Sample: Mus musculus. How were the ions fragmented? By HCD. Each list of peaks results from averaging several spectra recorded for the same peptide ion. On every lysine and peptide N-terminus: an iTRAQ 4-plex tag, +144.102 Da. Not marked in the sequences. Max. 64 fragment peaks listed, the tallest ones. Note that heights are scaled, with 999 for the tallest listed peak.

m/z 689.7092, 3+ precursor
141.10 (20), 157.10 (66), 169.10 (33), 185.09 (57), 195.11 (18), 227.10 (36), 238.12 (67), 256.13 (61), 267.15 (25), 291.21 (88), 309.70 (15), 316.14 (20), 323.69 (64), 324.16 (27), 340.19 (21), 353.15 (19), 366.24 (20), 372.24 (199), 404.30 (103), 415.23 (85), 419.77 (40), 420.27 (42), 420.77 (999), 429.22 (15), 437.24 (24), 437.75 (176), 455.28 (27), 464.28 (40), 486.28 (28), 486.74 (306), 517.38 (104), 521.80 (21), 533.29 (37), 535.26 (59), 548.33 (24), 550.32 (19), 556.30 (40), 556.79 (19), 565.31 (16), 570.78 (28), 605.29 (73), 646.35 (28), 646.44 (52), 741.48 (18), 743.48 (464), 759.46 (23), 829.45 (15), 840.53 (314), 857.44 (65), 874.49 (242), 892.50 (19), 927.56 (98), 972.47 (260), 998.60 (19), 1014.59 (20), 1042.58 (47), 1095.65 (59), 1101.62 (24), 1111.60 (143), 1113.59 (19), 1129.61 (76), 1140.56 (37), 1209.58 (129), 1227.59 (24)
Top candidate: RYS[Phospho]LIDPASPPELLK
Confidence: 99%
Alternative assignments: none close
PTMs: phosphorylation on S3
Matched intensity: 88%
Cleavages seen: 10 of 14
Protein match: CAP-Gly domain-containing linker protein 2 (Clip2, Q9Z0H8)
Location: 972-986
Species: Mus musculus
Peak identities: 420.77 -> y6 2+, 743.48 -> y5, 840.53 -> y6, 486.74 -> b6 2+, 972.47 -> b6, 874.49 -> b6-H3PO4, 372.24 -> y5 2+, 437.75 -> b6-H3PO4 2+, 1209.58 -> b9-H2O, 517.38 -> y3, 404.30 -> y2, 927.56 -> y7, 291.21 -> y1, 1129.61 -> b9-H3PO4, 605.29 -> b9-H2O 2+, 238.12 -> PAS-H2O internal, 157.10 -> SP-CO internal, 857.44 -> b5, 323.69 -> b4-H3PO4 2+, 256.13 -> PAS internal, 1095.65 -> y9, 535.26 -> b7 2+, 185.09 -> SP internal, 1042.58 -> b8-H3PO4, 1140.56 -> b8, 533.29 -> b3-H3PO4, 227.10 -> PE internal, 169.10 -> PA internal, 486.28 -> b7-H3PO4 2+, 570.78 -> b8 2+, 455.28 -> y7-H2O 2+, 324.16 -> PPE internal, 267.15 -> b3-H3PO4 2+, 1227.59 -> b9, 548.33 -> y9 2+, 437.24 -> PPEL internal, 759.46 -> b5-H3PO4, 340.19 -> PEL internal, 521.80 -> b8-H3PO4 2+, 141.10 -> PA-CO internal, 316.14 -> b3 2+, 998.60 -> y8, 550.32 -> PPELL internal, 195.11 -> PP internal, 565.31 -> b9-H3PO4 2+, 429.22 -> b5 2+, 829.45 -> a5